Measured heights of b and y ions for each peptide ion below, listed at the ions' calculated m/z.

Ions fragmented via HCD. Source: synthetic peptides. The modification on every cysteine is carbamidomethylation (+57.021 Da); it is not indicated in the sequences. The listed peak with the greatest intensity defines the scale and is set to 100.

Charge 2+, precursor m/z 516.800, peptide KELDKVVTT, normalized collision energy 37
120.066 (50%) y1; 221.113 (100%) y2; 258.145 (15%) b2; 357.213 (40%) b6 2+
371.229 (19%) b3; 406.747 (6%) b7 2+; 486.256 (60%) b4; 547.345 (8%) y5
614.351 (48%) b5; 662.372 (10%) y6; 713.419 (62%) b6; 775.456 (15%) y7
812.488 (37%) b7; 904.499 (10%) y8

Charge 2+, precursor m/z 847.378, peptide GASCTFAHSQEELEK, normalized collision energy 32
129.066 (14%) b2; 147.113 (64%) y1; 216.098 (18%) b3; 276.155 (56%) y2
376.129 (5%) b4; 389.239 (45%) y3; 477.176 (9%) b5; 500.241 (12%) y8 2+
518.282 (25%) y4; 524.219 (3%) b10 2+; 535.759 (6%) y9 2+; 588.741 (10%) b11 2+
609.293 (13%) y10 2+; 624.245 (5%) b6; 647.325 (17%) y5; 653.262 (11%) b12 2+
659.817 (18%) y11 2+; 695.282 (9%) b7; 709.804 (3%) b13 2+; 739.833 (31%) y12 2+
774.325 (9%) b14 2+; 775.383 (17%) y6; 783.349 (60%) y13 2+; 818.867 (8%) y14 2+
832.341 (41%) b8; 862.415 (79%) y7; 919.373 (16%) b9; 999.474 (100%) y8
1047.431 (14%) b10; 1070.511 (84%) y9; 1176.474 (22%) b11; 1217.580 (49%) y10
1305.516 (44%) b12; 1318.627 (35%) y11; 1418.600 (28%) b13; 1478.658 (6%) y12
1547.643 (23%) b14; 1565.690 (8%) y13

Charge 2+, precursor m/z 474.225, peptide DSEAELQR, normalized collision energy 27
175.119 (14%) y1; 203.066 (25%) b2; 303.178 (19%) y2; 308.674 (1%) y5 2+
332.109 (14%) b3; 373.196 (2%) y6 2+; 403.146 (7%) b4; 416.262 (34%) y3
416.712 (3%) y7 2+; 532.189 (3%) b5; 545.304 (52%) y4; 616.341 (100%) y5
745.384 (44%) y6

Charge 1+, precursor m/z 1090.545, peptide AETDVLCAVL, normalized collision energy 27
201.087 (3%) b2; 231.170 (2%) y2; 302.135 (3%) b3; 417.162 (16%) b4
462.238 (17%) y4; 516.230 (50%) b5; 575.322 (13%) y5; 629.314 (50%) b6
674.391 (1%) y6; 789.345 (40%) b7; 860.382 (100%) b8; 959.450 (60%) b9

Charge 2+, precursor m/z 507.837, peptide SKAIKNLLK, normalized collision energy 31
147.113 (29%) y1; 216.134 (49%) b2; 260.197 (6%) y2; 287.171 (14%) b3
373.281 (4%) y3; 400.274 (16%) y7 2+; 464.321 (13%) y8 2+; 487.324 (8%) y4
615.419 (22%) y5; 728.503 (30%) y6; 755.477 (10%) b7; 799.540 (100%) y7
868.561 (18%) b8

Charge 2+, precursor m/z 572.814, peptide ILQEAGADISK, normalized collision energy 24
147.113 (3%) y1; 227.175 (53%) b2; 234.145 (11%) y2; 331.179 (5%) y7 2+
347.229 (6%) y3; 355.234 (26%) b3; 459.730 (70%) y9 2+; 462.256 (10%) y4
484.277 (12%) b4; 516.272 (33%) y10 2+; 533.293 (6%) y5; 555.314 (11%) b5
590.314 (48%) y6; 612.335 (1%) b6; 661.352 (48%) y7; 683.372 (2%) b7
790.394 (76%) y8; 798.399 (3%) b8; 911.483 (3%) b9; 918.453 (100%) y9
998.515 (2%) b10; 1031.537 (19%) y10